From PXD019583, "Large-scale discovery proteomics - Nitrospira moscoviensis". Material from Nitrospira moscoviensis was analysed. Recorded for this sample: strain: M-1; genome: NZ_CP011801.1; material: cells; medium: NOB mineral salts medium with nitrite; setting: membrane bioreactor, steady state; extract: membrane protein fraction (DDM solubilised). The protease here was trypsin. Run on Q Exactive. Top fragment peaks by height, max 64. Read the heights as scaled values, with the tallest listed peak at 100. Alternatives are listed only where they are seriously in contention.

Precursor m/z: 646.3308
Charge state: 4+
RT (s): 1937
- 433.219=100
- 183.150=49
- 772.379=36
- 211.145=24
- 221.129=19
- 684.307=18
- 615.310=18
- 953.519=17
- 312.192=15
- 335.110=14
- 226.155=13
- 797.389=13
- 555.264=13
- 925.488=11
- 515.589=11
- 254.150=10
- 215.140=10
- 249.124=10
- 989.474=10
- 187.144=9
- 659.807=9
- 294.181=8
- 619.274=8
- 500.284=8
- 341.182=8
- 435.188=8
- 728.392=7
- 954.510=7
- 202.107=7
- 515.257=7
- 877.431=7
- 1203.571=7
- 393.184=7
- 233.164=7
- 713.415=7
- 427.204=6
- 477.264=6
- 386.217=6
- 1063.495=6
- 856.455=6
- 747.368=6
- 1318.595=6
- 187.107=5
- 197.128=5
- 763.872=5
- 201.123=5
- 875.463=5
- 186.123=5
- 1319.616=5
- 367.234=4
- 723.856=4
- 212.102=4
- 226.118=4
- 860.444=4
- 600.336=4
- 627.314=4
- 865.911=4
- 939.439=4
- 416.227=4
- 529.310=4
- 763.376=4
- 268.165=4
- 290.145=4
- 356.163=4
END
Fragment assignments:
  254.150 a3
  290.145 y2
  294.181 internal PLT-H2O
  312.192 internal PLT
  341.182 internal DPK
  427.204 y3
  435.188 internal TFAD
  515.257 y12^3+
  515.589 y12^3+ iso1
  555.264 y4
  619.274 internal PKDYD
  659.807 y10^2+
  684.307 y5
  723.856 y11^2+
  747.368 internal PKDYDK
  763.376 b14-NH3^2+
  763.872 y12-NH3^2+
  772.379 y12^2+
  797.389 y6
  925.488 y7
  989.474 y16^2+
  1203.571 y9
  1318.595 y10
Sequence: (-17.03)-QGILPLTFADPKDYDKIEQHDR
Est. probability: 99%
Mods: cyclisation to pyroglutamate on the N-terminus
Elemental formula: C116H176N30O37
Theoretical neutral mass: 2581.2813 Da
Backbone bonds with an ion: 11 of 21
Precursor neutral mass: 2581.294 Da